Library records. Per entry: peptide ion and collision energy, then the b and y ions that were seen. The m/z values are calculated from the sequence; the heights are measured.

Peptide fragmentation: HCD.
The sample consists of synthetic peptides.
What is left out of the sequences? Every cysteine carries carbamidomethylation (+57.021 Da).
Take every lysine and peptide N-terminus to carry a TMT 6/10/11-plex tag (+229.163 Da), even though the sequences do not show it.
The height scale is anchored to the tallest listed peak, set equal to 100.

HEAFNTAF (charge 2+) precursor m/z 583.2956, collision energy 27
166.086 13 "y1+"
237.123 15 "y2+"
338.171 4 "y3+"
357.692 9 "b4++"
367.229 2 "b1+"
414.714 61 "b5++"
465.238 100 "b6++"
496.272 4 "b2+"
500.756 26 "b7++"
567.309 17 "b3+"
714.377 20 "b4+"
828.420 20 "b5+"
929.468 11 "b6+"
1000.505 7 "b7+"

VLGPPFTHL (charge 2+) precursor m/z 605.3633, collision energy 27
269.161 100 "y2+"
329.239 17 "b1+"
370.208 30 "y3+"
442.323 14 "b2+"
499.344 25 "b3+"
539.816 79 "b8++"
614.330 3 "y5+"
711.382 6 "y6+"
768.404 5 "y7+"
840.518 26 "b6+"
881.488 5 "y8+"
941.566 61 "b7+"

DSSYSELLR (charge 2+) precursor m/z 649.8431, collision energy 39
175.119 100 "y1+"
288.203 7 "y2+"
345.197 28 "b1+"
401.287 29 "y3+"
432.229 9 "b2+"
519.261 21 "b3+"
530.330 4 "y4+"
617.362 6 "y5+"
682.325 22 "b4+"
769.357 25 "b5+"
780.425 5 "y6+"
867.457 7 "y7+"
898.399 69 "b6+"
954.489 35 "y8+"
1011.483 20 "b7+"
1124.567 8 "b8+"

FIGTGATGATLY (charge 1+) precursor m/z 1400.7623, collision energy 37
295.165 1 "y2+"
377.239 100 "b1+"
490.323 46 "b2+"
547.344 36 "b3+"
648.392 30 "b4+"
705.413 49 "b5+"
776.450 40 "b6+"
877.498 20 "b7+"
934.520 31 "b8+"
1005.557 23 "b9+"
1106.604 12 "b10+"
1219.688 2 "b11+"